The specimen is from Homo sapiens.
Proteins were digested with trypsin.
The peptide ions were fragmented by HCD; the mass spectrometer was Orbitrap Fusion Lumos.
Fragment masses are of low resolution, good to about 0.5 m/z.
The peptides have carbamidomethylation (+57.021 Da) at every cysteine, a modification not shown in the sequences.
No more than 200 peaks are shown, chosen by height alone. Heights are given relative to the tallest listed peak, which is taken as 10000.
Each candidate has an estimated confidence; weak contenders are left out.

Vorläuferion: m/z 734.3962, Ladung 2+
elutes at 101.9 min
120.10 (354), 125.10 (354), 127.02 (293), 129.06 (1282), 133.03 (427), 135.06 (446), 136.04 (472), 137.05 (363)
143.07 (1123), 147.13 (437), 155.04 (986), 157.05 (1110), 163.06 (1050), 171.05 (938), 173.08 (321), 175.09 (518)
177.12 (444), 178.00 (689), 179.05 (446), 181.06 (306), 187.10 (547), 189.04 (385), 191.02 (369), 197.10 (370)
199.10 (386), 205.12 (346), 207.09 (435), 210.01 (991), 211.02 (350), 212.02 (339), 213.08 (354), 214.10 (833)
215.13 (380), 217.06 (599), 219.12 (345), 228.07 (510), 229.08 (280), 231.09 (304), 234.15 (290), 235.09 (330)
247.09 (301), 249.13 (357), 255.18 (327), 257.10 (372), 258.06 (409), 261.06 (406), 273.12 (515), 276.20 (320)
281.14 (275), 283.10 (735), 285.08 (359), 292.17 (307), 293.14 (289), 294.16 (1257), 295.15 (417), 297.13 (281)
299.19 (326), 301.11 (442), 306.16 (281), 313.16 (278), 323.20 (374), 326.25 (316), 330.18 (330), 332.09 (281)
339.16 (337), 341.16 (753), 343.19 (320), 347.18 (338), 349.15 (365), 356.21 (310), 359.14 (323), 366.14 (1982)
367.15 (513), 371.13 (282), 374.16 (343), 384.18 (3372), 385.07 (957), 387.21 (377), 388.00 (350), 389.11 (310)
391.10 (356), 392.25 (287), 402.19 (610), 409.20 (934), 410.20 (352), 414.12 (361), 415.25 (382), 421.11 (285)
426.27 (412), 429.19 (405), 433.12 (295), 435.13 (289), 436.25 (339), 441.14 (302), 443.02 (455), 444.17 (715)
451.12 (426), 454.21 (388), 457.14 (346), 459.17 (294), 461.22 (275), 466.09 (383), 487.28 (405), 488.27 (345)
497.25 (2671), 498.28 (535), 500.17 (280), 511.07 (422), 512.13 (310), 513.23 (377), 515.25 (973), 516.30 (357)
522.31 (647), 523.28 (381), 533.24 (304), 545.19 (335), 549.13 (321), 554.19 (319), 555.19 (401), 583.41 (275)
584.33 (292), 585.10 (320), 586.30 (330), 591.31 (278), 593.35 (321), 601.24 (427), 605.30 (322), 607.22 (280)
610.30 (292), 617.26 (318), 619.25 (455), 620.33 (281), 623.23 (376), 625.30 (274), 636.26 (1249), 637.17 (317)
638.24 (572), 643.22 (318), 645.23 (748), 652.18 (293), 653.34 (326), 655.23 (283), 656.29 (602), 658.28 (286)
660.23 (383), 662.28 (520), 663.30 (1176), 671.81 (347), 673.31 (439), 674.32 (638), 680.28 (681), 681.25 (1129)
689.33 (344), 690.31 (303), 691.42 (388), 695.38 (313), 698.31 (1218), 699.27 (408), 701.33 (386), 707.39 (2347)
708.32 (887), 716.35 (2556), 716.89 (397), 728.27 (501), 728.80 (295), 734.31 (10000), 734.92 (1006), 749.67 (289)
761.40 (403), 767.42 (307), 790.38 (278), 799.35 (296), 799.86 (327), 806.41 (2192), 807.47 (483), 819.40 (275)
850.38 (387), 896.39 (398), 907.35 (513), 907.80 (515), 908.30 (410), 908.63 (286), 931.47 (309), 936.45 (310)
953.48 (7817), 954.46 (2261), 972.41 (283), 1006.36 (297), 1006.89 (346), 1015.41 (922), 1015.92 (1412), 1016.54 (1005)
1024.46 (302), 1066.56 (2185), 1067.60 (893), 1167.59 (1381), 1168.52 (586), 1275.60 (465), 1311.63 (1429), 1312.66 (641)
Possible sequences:
#1 [Carbamyl]-LGSTIFVANLDFK | 85%
Molecular formula: C68H106N16O20
Calculated monoisotopic mass: 1466.7769 Da
Error: +0.6 ppm
Explained intensity: 36%
From protein: Myelin expression factor 2 (MYEF2, Q9P2K5)
Species: Homo sapiens
Measured neutral mass: 1466.778 Da
Order not fixed by the main ion series: none
Marked peaks:
| m/z | ion |
|---|---|
| 147.13 | y1 |
| 294.16 | y2 |
| 409.20 | y3 |
| 522.31 | y4 |
| 636.26 | y5 |
| 707.39 | y6 |
| 806.41 | y7 |
| 953.48 | y8 |
| 1066.56 | y9 |
| 1167.59 | y10 |
| 1311.63 | y12 |
| 157.05 | b1 |
| 214.10 | b2 |
| 301.11 | b3 |
| 402.19 | b4 |
| 515.25 | b5 |
| 662.28 | b6 |
| 761.40 | b7 |
| 689.33 | y6-H2O |
| 936.45 | y8-NH3 |
| 283.10 | b3-H2O |
| 384.18 | b4-H2O |
| 497.25 | b5-H2O |
| 273.12 | a3 |
| 374.16 | a4 |
| 487.28 | a5 |
| 129.06 | a1 or y1-H2O |
| 120.10 | imm. F |
| 385.07 | b4-H2O iso1 |
| 410.20 | y3 iso1 |
| 498.28 | b5-H2O iso1 |
| 516.30 | b5 iso1 |
| 637.17 | y5 iso1 |
| 708.32 | y6 iso1 |
| 807.47 | y7 iso1 |
| 954.46 | y8 iso1 |
| 1067.60 | y9 iso1 |
| 1168.52 | y10 iso1 |
| 1312.66 | y12 iso1 |